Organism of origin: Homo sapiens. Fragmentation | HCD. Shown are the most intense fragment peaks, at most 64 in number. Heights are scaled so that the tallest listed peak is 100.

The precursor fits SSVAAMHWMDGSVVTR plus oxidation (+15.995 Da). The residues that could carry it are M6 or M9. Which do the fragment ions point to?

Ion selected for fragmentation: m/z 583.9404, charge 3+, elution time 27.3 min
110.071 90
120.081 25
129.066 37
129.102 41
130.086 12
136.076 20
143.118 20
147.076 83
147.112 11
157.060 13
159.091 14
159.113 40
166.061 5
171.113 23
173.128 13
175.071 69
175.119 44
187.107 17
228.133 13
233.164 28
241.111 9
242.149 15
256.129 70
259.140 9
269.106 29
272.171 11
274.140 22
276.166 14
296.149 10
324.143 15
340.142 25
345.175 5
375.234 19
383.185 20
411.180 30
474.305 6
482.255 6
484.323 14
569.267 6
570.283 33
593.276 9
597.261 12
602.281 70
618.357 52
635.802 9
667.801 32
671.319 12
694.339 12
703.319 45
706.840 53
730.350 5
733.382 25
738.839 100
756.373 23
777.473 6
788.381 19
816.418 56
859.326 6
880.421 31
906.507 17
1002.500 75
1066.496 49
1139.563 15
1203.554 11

The site turns out to be M9: SSVAAMHWM[+15.9949]DGSVVTR. Agreement with y10^2+ at 602.281, y8 at 880.421 and y9 at 1066.496 is found for M9 but not for M6.

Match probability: 0.99
Annotated peaks: 738.839 (y13^2+), 110.071 (H immonium), 147.076 (a2), 1002.500 (y9-CH4SO), 602.281 (y10^2+), 256.129 (b3-H2O), 175.071 (b2), 816.418 (y8-CH4SO), 706.840 (y13-CH4SO^2+), 618.357 (y6), 1066.496 (y9), 703.319 (y12^2+), 175.119 (y1), 159.113 (internal-SV-CO), 570.283 (y10-CH4SO^2+), 667.801 (y11^2+), 880.421 (y8), 411.180 (internal-AAMH), 269.106 (internal-MH), 340.142 (internal-AMH), 733.382 (y7), 171.113 (internal-VA), 274.140 (b3), 143.118 (internal-VA-CO), 375.234 (y3), 187.107 (internal-SV), 242.149 (internal-VAA), 324.143 (internal-HW), 1139.563 (y10-CH4SO), 159.091 (W immonium), 276.166 (y2), 157.060 (b2-H2O), 671.319 (y12-CH4SO^2+), 1203.554 (y10), 296.149 (internal-HW-CO), 259.140 (y2-NH3), 635.802 (y11-CH4SO^2+), 241.111 (internal-MH-CO), 593.276 (y10-H2O^2+), 474.305 (y4), 345.175 (b4)